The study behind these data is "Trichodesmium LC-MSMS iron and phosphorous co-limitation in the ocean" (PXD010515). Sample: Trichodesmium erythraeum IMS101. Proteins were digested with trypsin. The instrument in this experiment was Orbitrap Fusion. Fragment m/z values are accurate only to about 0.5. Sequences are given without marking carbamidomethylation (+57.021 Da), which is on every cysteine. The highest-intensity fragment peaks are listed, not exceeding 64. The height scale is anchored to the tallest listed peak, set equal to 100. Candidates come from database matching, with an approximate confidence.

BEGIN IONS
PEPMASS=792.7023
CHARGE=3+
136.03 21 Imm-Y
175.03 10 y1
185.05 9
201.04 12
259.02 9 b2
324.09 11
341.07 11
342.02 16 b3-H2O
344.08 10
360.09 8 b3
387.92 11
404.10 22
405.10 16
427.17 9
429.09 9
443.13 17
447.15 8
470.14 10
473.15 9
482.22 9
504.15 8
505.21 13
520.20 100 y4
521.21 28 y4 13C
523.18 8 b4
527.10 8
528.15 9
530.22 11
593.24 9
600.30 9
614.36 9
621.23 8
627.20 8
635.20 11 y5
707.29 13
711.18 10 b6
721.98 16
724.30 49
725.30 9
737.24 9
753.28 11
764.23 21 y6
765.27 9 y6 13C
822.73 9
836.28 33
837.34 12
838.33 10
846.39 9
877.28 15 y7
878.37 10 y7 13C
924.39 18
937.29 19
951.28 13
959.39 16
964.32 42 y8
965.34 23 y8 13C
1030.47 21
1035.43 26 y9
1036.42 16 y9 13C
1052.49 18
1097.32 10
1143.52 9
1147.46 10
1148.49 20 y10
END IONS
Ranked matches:
#1 EETYSTIQEM[Oxidation]LASLEDPFTR - 99%
PTMs: oxidation on M10
Error: +0.5 ppm
Share of listed intensity explained: 41%
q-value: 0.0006
Protein: Carboxyl-terminal-processing protease (Tery_1138, Q116S4)
Location: 74-93
Taxon: Trichodesmium erythraeum
Order not shown by the fragments: S5-T6, I7-M10, P17-T19